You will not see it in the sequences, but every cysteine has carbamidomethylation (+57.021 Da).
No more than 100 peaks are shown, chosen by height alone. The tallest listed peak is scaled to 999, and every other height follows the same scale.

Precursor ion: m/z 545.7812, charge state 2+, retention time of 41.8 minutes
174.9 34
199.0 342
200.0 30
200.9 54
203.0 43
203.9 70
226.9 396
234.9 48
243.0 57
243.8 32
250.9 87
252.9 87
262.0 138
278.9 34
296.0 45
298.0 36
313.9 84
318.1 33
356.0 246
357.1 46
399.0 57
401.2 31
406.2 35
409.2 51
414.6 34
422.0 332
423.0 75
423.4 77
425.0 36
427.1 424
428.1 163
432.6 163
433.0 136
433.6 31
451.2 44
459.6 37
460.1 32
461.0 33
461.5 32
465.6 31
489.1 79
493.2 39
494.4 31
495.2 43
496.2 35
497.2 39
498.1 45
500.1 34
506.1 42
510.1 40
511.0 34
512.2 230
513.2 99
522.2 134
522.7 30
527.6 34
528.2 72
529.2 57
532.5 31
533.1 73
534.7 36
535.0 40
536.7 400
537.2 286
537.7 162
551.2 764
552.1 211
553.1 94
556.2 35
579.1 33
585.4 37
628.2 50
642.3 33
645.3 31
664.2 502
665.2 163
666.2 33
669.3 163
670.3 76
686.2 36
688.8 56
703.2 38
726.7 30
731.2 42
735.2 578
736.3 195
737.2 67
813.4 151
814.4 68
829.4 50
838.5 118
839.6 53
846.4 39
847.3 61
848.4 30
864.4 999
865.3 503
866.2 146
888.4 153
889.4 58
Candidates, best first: {"LLEAIECSR": "99%"}
PTMs: only the fixed ones
Mass error: -0.9 ppm
Intensity explained: 63%
Backbone bonds with an ion: 6 of 8
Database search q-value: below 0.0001
Neutral mass: 1089.548 Da
Fragment ions: 864.4 y7; 551.2 y4; 735.2 y6; 865.3 y7 isotope; 664.2 y5; 427.1 b4; 536.7 prec-H2O^2+; 226.9 b2; 199.0 a2; 422.0 y3; 356.0 b3; 552.1 y4 isotope; 736.3 y6 isotope; 428.1 b4 isotope; 669.3 b6; 432.6 y7^2+; 665.2 y5 isotope; 888.4 a8; 262.0 y2; 522.2 b5-H2O; 670.3 b6 isotope; 423.0 y3 isotope; 533.1 y4-H2O; 409.2 b4-H2O; 829.4 b7; 357.1 b3 isotope

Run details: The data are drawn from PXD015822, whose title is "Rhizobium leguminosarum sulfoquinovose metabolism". The sample is from Rhizobium cf. leguminosarum. Recorded for this sample: material: whole cell lysate; treatment: sulfoquinovose. The protein sample was treated with trypsin for digestion. Instrument: LTQ Orbitrap Elite, CID. The fragment scans are low resolution (about ±0.5 m/z).